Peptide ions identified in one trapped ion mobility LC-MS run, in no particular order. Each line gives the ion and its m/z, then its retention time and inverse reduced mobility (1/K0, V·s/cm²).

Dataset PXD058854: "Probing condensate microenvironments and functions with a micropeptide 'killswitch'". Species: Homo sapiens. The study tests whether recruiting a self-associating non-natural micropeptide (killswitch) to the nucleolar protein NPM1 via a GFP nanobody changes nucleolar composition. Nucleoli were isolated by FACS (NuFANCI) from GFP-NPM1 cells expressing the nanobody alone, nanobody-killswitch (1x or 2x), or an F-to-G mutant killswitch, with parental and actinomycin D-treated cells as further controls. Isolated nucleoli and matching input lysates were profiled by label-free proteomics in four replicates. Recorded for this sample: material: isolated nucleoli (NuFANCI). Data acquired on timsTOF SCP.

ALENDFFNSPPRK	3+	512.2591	30.2	0.769
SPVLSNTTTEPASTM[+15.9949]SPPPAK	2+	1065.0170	21.9	1.198
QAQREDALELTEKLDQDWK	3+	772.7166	39.7	1.008
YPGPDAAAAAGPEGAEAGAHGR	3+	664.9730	19.8	0.957
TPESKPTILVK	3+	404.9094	19.7	0.766
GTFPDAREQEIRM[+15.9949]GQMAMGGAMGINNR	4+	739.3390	40.4	0.965
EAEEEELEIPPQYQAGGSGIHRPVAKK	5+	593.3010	27.9	0.881
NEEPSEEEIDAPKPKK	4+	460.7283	14.7	0.773
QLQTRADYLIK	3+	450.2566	25.6	0.772
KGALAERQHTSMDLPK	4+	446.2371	16.0	0.807
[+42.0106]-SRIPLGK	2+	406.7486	20.9	0.762
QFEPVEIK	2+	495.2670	28.8	0.887
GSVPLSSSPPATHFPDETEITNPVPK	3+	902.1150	39.2	0.999
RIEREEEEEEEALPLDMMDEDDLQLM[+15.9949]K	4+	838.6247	45.0	0.870
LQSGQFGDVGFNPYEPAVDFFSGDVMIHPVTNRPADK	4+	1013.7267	57.9	1.108
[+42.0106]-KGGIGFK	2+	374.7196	29.7	0.725
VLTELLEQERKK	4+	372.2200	27.1	0.683
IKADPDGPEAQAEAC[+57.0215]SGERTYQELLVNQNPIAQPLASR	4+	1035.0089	42.7	1.034
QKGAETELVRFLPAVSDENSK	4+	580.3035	40.1	0.861
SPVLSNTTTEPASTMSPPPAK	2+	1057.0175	28.0	1.228
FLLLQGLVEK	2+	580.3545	51.6	0.890
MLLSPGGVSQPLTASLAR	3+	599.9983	46.1	0.863
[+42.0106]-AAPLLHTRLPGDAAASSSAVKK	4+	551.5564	33.4	0.857
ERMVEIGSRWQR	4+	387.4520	22.5	0.729
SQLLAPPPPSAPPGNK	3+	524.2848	28.3	0.722
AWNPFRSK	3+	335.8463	26.5	0.655
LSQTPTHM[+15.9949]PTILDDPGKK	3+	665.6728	29.4	0.942
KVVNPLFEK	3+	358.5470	25.8	0.725
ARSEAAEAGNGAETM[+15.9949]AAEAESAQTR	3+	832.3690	25.7	0.926
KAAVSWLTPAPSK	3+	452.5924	29.3	0.769
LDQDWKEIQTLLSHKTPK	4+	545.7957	40.9	0.793
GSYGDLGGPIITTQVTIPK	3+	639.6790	45.1	0.870
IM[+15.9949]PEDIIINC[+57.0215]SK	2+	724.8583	36.1	0.982
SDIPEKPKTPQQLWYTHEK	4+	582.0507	26.3	0.844